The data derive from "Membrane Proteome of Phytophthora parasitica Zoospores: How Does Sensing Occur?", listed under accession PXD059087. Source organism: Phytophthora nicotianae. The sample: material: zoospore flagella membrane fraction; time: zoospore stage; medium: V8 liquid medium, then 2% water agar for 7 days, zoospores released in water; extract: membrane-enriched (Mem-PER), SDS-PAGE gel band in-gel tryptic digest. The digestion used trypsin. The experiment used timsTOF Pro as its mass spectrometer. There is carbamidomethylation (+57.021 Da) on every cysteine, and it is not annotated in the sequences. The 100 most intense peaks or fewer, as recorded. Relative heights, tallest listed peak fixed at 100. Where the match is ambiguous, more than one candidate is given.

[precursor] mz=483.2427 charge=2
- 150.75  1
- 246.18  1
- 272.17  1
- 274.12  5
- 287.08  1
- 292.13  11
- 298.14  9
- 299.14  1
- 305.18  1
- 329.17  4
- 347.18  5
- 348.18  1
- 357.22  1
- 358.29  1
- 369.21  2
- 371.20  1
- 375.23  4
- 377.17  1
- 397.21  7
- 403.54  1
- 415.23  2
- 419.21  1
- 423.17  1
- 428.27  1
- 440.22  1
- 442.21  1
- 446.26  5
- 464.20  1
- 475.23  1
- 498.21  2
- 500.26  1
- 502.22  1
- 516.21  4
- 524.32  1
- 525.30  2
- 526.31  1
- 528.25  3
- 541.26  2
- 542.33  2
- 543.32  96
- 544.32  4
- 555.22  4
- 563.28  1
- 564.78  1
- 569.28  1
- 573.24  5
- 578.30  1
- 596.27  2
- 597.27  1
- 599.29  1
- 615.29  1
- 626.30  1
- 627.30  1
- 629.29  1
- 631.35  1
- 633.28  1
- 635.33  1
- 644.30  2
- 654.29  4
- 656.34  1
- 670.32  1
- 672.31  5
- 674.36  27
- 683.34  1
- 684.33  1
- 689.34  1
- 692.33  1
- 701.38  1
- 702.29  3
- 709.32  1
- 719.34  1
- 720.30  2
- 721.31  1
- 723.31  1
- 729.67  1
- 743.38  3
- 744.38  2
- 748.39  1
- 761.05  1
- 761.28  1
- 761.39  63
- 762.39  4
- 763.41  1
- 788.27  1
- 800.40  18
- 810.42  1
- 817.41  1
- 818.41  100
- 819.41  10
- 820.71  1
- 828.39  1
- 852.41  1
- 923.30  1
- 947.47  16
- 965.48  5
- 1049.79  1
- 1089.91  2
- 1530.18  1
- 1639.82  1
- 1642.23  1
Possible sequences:
1) FGSMPAQ(deam)VK [99%]
PTMs: deamidation on Q7
Calculated mass: 964.4688 Da
Share of listed intensity explained: 77%
Backbone bonds with an ion: 7 of 8
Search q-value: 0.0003
Residues the ladder does not order: V8-K9
Peak assignments:
y2: 246.18
b3-H2O: 274.12
b3: 292.13
PAQ(deam) internal: 298.14
PAQ(deam) internal+i: 299.14
y6-NH3²⁺: 329.17
y3-H2O: 357.22
y3: 375.23
PAQ(deam)V internal: 397.21
b4: 423.17
y4: 446.26
y5: 543.32
y5+i: 544.32
y6: 674.36
b7-H2O: 702.29
b7: 720.30
b7+i: 721.31
y7-H2O: 743.38
y7-H2O+i: 744.38
y7: 761.39
y7+i: 762.39
y8-H2O: 800.40
y8: 818.41
y8+i: 819.41
parent: 965.48